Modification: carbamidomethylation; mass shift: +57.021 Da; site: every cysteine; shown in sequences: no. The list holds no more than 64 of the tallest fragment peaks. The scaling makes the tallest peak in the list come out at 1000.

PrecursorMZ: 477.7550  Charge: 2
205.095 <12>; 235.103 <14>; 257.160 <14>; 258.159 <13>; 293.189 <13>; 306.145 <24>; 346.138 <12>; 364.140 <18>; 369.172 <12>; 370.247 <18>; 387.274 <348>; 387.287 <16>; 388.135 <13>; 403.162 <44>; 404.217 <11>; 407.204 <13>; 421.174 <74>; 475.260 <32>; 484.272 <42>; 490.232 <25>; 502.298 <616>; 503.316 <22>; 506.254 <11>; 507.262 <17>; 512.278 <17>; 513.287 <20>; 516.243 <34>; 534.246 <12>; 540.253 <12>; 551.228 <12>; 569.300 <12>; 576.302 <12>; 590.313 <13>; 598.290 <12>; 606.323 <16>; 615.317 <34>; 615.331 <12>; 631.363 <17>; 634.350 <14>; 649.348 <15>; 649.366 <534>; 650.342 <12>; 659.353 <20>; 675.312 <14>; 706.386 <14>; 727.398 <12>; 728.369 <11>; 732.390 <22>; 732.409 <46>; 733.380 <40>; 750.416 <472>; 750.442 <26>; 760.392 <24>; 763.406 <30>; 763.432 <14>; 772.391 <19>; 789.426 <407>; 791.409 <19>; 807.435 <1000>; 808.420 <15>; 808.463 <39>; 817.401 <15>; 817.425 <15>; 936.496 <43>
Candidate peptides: {"FGTFDLVR": "near certain, 99%"}
Modified residues: none
Molecular formula: C45H67N11O12
Error: -1.7 ppm
Intensity explained: 80%
Cleavages seen: 5 of 7
Organism: Chryseobacterium nematophagum
Neutral mass: 953.495 Da
Order not shown by the fragments: L6-R8
Fragment annotation:
ion	m/z
b2+	205.095
y2-NH3+	257.160
b3+	306.145
y3-NH3+	370.247
y3+	387.274
y7++	404.217
GTFD internal	421.174
y4+	502.298
y5-H2O+	631.363
y5+	649.366
y6-H2O+	732.409
y6-NH3+	733.380
y6+	750.416
y7-H2O+	789.426
y7+	807.435

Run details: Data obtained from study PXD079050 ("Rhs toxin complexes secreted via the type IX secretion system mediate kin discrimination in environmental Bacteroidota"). Taxonomy: Chryseobacterium nematophagum. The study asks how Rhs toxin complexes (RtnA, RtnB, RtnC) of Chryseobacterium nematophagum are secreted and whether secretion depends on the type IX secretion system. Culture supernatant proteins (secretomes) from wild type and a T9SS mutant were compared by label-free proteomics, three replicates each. Experimental condition: material: culture supernatant (secreted proteins); time: overnight culture; extract: TCA precipitation. The enzyme used for digestion was trypsin. Mass spectrometer used: timsTOF HT.